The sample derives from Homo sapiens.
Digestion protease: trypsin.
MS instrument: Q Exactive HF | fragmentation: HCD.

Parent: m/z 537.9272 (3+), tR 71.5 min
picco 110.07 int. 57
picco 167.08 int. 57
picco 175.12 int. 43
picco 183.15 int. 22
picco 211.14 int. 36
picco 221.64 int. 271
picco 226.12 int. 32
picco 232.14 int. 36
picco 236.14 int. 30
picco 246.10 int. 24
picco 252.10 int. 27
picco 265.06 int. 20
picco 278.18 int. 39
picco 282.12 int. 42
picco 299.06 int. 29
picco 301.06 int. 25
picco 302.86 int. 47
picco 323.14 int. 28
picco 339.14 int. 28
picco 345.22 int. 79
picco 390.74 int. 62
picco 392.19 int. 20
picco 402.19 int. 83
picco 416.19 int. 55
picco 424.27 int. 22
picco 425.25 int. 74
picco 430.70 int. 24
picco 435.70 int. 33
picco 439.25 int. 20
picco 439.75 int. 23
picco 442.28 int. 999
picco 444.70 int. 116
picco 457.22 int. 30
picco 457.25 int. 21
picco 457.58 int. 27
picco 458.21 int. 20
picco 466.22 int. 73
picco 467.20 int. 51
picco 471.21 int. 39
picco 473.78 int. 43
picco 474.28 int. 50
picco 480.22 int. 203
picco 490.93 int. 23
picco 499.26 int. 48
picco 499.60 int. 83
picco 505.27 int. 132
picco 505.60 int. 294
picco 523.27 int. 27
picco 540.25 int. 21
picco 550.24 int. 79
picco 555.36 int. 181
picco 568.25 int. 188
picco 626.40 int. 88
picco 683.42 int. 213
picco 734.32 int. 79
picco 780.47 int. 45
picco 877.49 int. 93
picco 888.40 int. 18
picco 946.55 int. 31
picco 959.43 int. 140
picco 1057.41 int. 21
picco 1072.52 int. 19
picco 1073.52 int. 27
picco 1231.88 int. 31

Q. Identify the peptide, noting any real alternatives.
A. GSHGQTPS(+79.97)PGALPLGR
Chance of being right: 0.99

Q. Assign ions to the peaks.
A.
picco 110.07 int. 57 imm. H
picco 167.08 int. 57 unassigned
picco 175.12 int. 43 y1
picco 183.15 int. 22 internal-LP-CO
picco 211.14 int. 36 internal-LP
picco 221.64 int. 271 y4++
picco 226.12 int. 32 internal-PGA
picco 232.14 int. 36 y2
picco 236.14 int. 30 unassigned
picco 246.10 int. 24 unassigned
picco 252.10 int. 27 unassigned
picco 265.06 int. 20 internal-PS(+79.97)
picco 278.18 int. 39 y5++
picco 282.12 int. 42 b3
picco 299.06 int. 29 unassigned
picco 301.06 int. 25 unassigned
picco 302.86 int. 47 unassigned
picco 323.14 int. 28 unassigned
picco 339.14 int. 28 b4
picco 345.22 int. 79 y3
picco 390.74 int. 62 y8++
picco 392.19 int. 20 unassigned
picco 402.19 int. 83 unassigned
picco 416.19 int. 55 b9-H3PO4++
picco 424.27 int. 22 y4-H2O
picco 425.25 int. 74 y4-NH3
picco 430.70 int. 24 unassigned
picco 435.70 int. 33 unassigned
picco 439.25 int. 20 unassigned
picco 439.75 int. 23 unassigned
picco 442.28 int. 999 y4
picco 444.70 int. 116 b10-H3PO4++
picco 457.22 int. 30 unassigned
picco 457.25 int. 21 unassigned
picco 457.58 int. 27 unassigned
picco 458.21 int. 20 unassigned
picco 466.22 int. 73 unassigned
picco 467.20 int. 51 b5
picco 471.21 int. 39 unassigned
picco 473.78 int. 43 y10-H3PO4++
picco 474.28 int. 50 y10-H3PO4++ 13C
picco 480.22 int. 203 b11-H3PO4++
picco 490.93 int. 23 unassigned
picco 499.26 int. 48 unassigned
picco 499.60 int. 83 unassigned
picco 505.27 int. 132 p-H3PO4+++
picco 505.60 int. 294 unassigned
picco 523.27 int. 27 unassigned
picco 540.25 int. 21 a6
picco 550.24 int. 79 b6-H2O
picco 555.36 int. 181 y5
picco 568.25 int. 188 b6
picco 626.40 int. 88 y6
picco 683.42 int. 213 y7
picco 734.32 int. 79 b8-H3PO4
picco 780.47 int. 45 y8
picco 877.49 int. 93 unassigned
picco 888.40 int. 18 b10-H3PO4
picco 946.55 int. 31 y10-H3PO4
picco 959.43 int. 140 b11-H3PO4
picco 1057.41 int. 21 b11
picco 1072.52 int. 19 b12-H3PO4
picco 1073.52 int. 27 unassigned
picco 1231.88 int. 31 unassigned

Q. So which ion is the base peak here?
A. The peak at m/z 442.28 is the ion y4, which here means the last 4 residues (PLGR), charge 1+.

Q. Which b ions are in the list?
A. b3, b4, b5, b6 and b11.